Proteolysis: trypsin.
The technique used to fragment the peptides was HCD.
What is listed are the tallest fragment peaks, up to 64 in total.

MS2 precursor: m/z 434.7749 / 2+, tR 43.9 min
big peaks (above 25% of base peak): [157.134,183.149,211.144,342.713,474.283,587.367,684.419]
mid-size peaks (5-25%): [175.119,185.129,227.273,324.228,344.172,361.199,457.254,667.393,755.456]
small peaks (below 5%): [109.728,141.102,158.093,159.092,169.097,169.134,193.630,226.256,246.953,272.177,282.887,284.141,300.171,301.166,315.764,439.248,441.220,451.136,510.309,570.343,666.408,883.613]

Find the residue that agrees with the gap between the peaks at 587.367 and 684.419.
The gap amounts to 97.052; the matching residue is proline (P) at residue mass 97.053.

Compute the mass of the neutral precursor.
867.535 Da, which is the difference m/z − 1.00728 multiplied by 2.

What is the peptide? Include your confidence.
* LAPLLWR: 0.99

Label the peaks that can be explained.
474.283 [y3], 684.419 [y5], 587.367 [y4], 342.713 [y5 2+], 183.149 [int(PL-CO)], 157.134 [a2], 211.144 [int(PL)], 175.119 [y1], 361.199 [y2], 185.129 [b2], 344.172 [y2-NH3], 324.228 [int(PLL)], 755.456 [y6], 667.393 [y5-NH3], 457.254 [y3-NH3], 300.171 [int(LW)], 141.102 [int(AP-CO)], 158.093 [y1-NH3], 272.177 [int(LW-CO)], 570.343 [y4-NH3], 159.092 [immonium W], 169.097 [int(AP)], 510.309 [int(PLLW)]

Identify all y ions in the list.
y1, y2, y3, y4, y5 and y6.